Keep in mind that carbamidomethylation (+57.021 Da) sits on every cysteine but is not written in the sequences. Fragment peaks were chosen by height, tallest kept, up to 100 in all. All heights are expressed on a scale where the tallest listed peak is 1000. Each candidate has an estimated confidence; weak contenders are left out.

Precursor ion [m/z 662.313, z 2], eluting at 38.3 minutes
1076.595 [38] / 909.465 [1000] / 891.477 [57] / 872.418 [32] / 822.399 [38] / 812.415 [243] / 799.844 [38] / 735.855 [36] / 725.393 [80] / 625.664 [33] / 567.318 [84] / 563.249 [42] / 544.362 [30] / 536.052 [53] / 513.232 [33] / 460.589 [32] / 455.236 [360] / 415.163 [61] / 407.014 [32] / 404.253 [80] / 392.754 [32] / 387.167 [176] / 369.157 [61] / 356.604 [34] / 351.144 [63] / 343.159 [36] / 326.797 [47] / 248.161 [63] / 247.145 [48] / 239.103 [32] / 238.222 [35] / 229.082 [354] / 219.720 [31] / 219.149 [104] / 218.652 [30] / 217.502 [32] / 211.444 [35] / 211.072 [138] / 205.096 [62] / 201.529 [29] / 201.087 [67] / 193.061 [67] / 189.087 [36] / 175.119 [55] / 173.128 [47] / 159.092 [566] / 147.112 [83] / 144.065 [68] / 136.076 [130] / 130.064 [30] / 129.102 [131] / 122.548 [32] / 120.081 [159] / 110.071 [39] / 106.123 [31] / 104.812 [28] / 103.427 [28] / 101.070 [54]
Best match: [Acetyl]-EGWPSSAYGVTK
Estimated confidence: almost certain
Mods: acetylation on the N-terminus
Formula: C60H86N14O20
Theoretical neutral mass: 1322.6143 Da
Bonds covered: 8 of 11
Taxon: Homo sapiens
Ion assignments: y9 = 909.47, imm W = 159.09, y9^2 = 455.24, b2 = 229.08, y8 = 812.42, a3 = 387.17, b2-H2O = 211.07, y1-H2O = 129.10, imm Y = 136.08, y5 = 567.32, y1 = 147.11, y4 = 404.25, y7 = 725.39, a1 = 144.07, a2 = 201.09, y2 = 248.16, b3 = 415.16, internal PSSAYG = 563.25, internal PSSA = 343.16

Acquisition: Taxonomy: Homo sapiens. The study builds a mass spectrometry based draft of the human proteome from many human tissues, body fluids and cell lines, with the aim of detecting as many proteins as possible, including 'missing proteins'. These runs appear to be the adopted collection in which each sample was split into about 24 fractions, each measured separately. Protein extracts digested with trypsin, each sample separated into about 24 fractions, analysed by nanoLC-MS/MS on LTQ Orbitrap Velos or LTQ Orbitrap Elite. Digest: trypsin. The peptide ions were fragmented by HCD.